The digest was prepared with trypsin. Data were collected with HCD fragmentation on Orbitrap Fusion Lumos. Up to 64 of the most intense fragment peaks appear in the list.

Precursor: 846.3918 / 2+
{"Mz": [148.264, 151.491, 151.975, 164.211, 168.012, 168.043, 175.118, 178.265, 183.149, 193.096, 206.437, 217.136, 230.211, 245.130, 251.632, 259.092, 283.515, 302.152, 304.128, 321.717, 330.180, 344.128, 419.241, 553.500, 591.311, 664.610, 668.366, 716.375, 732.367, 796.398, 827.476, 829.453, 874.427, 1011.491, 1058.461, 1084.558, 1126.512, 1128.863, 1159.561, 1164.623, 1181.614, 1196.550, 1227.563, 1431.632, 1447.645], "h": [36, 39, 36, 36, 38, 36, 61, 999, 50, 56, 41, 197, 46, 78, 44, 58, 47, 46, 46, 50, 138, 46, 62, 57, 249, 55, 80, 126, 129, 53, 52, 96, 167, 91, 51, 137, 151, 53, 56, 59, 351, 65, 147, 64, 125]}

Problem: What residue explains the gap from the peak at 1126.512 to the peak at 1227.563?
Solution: The distance between the peaks is 101.051, which fits the residue mass of threonine (T), 101.048.

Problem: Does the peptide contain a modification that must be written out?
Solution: Nope.

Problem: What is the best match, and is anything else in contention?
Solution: MLGYTDSQFTELMR
Chance of being right: 0.99

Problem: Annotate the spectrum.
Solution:
175.12  y1+
419.24  y3+
796.40  y6+
1011.49  y8+
1126.51  y9+
1227.56  y10+
1447.65  y12+
245.13  b2+
302.15  b3+
217.14  a2+

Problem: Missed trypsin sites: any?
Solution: Missed sites: 0.